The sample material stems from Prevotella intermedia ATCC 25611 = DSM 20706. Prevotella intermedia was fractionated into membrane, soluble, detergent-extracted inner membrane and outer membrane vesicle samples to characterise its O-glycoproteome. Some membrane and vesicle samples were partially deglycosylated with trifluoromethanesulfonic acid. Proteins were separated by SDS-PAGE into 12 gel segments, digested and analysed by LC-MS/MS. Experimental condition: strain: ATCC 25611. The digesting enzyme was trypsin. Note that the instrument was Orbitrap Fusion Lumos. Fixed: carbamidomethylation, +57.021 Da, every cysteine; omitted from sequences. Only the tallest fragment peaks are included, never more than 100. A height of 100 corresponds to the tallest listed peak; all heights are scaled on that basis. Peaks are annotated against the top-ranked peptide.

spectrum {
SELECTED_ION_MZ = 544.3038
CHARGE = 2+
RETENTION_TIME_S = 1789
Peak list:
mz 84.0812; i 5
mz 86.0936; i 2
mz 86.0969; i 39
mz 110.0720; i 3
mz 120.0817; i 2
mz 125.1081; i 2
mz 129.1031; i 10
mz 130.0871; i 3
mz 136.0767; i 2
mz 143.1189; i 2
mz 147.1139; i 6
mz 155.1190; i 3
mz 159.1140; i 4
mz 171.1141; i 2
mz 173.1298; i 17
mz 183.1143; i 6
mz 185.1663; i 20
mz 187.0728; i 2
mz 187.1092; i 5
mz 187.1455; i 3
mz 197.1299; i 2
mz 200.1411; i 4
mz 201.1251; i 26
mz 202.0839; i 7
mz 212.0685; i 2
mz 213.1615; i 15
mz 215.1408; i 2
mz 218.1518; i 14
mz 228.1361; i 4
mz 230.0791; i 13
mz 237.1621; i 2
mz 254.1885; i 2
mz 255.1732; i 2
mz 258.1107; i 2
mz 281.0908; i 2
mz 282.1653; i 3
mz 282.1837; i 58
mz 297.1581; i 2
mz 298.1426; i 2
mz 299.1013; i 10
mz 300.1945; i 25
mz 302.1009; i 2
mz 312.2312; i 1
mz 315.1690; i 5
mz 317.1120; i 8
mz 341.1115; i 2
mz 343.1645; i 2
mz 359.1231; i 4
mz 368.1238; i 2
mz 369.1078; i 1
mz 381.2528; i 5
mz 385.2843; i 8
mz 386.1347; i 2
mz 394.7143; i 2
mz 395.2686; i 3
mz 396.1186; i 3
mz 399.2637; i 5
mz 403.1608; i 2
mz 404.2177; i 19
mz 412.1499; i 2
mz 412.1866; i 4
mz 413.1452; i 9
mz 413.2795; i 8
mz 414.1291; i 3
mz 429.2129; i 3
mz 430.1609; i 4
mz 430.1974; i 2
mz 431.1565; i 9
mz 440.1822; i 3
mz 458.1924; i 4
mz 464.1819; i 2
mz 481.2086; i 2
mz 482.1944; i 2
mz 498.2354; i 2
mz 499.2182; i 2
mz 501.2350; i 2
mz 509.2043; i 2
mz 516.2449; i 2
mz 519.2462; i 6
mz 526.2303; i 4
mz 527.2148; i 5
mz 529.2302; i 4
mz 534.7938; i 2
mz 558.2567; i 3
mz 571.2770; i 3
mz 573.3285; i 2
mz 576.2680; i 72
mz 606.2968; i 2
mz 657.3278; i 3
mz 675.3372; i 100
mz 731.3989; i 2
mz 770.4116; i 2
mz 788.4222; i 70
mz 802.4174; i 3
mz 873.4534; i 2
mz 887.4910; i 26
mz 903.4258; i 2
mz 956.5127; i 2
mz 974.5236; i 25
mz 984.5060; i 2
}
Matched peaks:
y1 +K	147.1139
y2 +A	218.1518
y4 +GE	404.2177
y5 +D	519.2462
y6 +G	576.2680
y7 +V	675.3372
y8 +I	788.4222
y8 2+	394.7143
y9 +V	887.4910
y10 +S	974.5236
b2 +LS	201.1251
b3 +V	300.1945
b4 +I	413.2795
y1-H2O	129.1031
y1-NH3	130.0871
y2-H2O	200.1411
y5-H2O	501.2350
y6-H2O	558.2567
y7-H2O	657.3278
y8-H2O	770.4116
y10-H2O	956.5127
b2-H2O	183.1143
b3-H2O	282.1837
b4-H2O	395.2686
a2	173.1298
a4	385.2843
int SV-CO	159.1140
int VI-CO	185.1663
int GE	187.0728
int SV	187.1092
int VI	213.1615
int GDG	230.0791
int GEA	258.1107
int DGE	302.1009
int VIV	312.2312
int GDGE	359.1231
int SVIV	399.2637
immonium K-NH3	84.0812
immonium L/I	86.0969
Hits:
* LSVIVGDGEAK - 0.99
Modified residues: none
Molecular formula: C47H82N12O17
Monoisotopic mass: 1086.5921 Da
Precursor error: +0.9 ppm
Bonds covered: 9 of 10
Observed mass: 1086.593 Da